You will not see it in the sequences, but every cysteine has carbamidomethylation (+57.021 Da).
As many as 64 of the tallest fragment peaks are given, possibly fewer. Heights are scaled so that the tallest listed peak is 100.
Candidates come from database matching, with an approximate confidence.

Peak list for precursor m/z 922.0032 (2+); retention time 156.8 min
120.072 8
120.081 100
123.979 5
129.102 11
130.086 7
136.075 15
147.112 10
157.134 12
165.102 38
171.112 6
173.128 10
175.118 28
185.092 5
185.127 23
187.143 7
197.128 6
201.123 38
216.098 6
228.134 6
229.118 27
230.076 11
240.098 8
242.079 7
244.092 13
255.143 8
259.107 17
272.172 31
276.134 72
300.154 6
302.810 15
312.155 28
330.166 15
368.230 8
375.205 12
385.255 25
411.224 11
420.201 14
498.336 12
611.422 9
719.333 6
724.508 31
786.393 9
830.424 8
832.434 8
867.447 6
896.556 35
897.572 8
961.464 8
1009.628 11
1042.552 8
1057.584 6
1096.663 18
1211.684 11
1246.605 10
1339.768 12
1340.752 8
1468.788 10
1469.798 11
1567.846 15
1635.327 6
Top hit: FQVEQDSLGDIIILPR
Match probability: 0.99
Molecular formula: C83H135N21O26
Monoisotopic mass: 1841.9887 Da
Share of listed intensity explained: 62%
Cleavages seen: 13 of 15
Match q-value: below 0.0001
Source protein: Glycerol-3-phosphate acyltransferase (plsB, B4EYR5)
Position in protein: 587-602
Stretches of unproven order: F1-Q2, G9-D10
Annotated peaks:
120.072 8 unassigned
120.081 100 imm(F)
123.979 5 unassigned
129.102 11 unassigned
130.086 7 unassigned
136.075 15 unassigned
147.112 10 unassigned
157.134 12 unassigned
165.102 38 unassigned
171.112 6 internal-LG
173.128 10 internal-SL-CO
175.118 28 y1
185.092 5 unassigned
185.127 23 unassigned
187.143 7 unassigned
197.128 6 unassigned
201.123 38 internal-SL
216.098 6 internal-QD-CO
228.134 6 internal-QV
229.118 27 internal-VE
230.076 11 unassigned
240.098 8 unassigned
242.079 7 unassigned
244.092 13 internal-QD
255.143 8 y2-NH3
259.107 17 b2-NH3
272.172 31 y2
276.134 72 b2
300.154 6 unassigned
302.810 15 unassigned
312.155 28 unassigned
330.166 15 unassigned
368.230 8 y3-NH3
375.205 12 b3
385.255 25 y3
411.224 11 unassigned
420.201 14 unassigned
498.336 12 y4
611.422 9 y5
719.333 6 unassigned
724.508 31 y6
786.393 9 unassigned
830.424 8 unassigned
832.434 8 unassigned
867.447 6 unassigned
896.556 35 y8
897.572 8 unassigned
961.464 8 unassigned
1009.628 11 y9
1042.552 8 unassigned
1057.584 6 unassigned
1096.663 18 y10
1211.684 11 y11
1246.605 10 unassigned
1339.768 12 y12
1340.752 8 unassigned
1468.788 10 y13
1469.798 11 y13 M+1
1567.846 15 y14
1635.327 6 unassigned

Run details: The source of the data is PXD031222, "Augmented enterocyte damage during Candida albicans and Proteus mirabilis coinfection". The study covers Candida albicans and Proteus mirabilis HI4320. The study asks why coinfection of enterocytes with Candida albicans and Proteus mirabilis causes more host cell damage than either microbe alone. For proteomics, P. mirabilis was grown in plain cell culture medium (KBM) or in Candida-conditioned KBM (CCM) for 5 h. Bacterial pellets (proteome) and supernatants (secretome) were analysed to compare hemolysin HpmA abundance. The sample: strain: HI4320; medium: KBM cell culture medium; treatment: none (unconditioned medium); time: 5 h. Digestion enzyme: trypsin. Data acquired on Q Exactive HF.